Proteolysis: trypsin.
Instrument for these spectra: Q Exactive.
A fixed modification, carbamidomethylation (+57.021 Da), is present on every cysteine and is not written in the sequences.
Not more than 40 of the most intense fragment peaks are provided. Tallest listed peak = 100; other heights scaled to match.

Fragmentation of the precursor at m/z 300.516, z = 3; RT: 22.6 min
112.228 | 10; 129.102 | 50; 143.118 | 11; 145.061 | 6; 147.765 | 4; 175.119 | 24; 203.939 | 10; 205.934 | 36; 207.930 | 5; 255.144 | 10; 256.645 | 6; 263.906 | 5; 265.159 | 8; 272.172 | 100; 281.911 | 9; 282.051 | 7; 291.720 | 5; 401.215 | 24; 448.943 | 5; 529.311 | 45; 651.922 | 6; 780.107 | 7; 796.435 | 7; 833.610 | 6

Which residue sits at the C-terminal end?
R (arginine).

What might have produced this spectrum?
ISGLKEPR - very strong, 99%

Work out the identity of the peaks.
175.119 (y(1)) | 272.172 (y(2)) | 401.215 (y(3)) | 529.311 (y(4)) | 265.159 (y(4)^2+) | 255.144 (y(2)-NH3) | 256.645 (y(4)-NH3^2+) | 145.061 (int(SG))